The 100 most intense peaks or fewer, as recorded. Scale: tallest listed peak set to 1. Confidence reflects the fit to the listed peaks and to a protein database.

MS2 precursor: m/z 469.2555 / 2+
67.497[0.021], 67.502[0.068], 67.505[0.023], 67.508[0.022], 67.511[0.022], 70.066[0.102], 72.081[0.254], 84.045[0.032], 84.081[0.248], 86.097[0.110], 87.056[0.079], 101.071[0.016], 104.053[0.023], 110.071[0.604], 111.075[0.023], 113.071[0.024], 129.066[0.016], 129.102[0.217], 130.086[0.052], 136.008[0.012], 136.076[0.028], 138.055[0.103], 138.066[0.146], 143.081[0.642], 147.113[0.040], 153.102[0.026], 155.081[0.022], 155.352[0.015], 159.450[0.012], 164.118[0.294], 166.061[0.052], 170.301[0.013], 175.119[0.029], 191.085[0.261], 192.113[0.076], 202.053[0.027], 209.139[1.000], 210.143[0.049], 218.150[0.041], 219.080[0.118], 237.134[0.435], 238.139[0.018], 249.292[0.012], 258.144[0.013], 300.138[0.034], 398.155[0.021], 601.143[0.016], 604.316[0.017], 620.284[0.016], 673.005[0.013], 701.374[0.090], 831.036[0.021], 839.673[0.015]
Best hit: HVPMALNR
Certainty: 85%
Modified residues: none
Formula: C40H68N14O10S
Calculated mass: 936.4964 Da
Precursor mass error: +0.1 ppm
Intensity explained: 50%
Bonds covered: 3 of 7
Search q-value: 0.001
Source protein: Rqc2 homolog RqcH (rqcH, A0A0B6A6P2)
Position in protein: 145-152
Peaks accounted for:
175.119	y1
604.316	y5
701.374	y6
237.134	b2
209.139	a2
300.138	int PMA
70.066	Imm-P
72.081	Imm-V
86.097	Imm-L/I
87.056	Imm-N
104.053	Imm-M
110.071	Imm-H
111.075	Imm-H iso1
210.143	a2 iso1
238.139	b2 iso1

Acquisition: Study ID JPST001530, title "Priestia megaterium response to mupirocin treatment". The specimen is from Priestia megaterium NBRC 15308 = ATCC 14581. Conditions of this sample: strain: NBRC 15308 (ATCC 14581). Digested with trypsin. MS used: Q Exactive.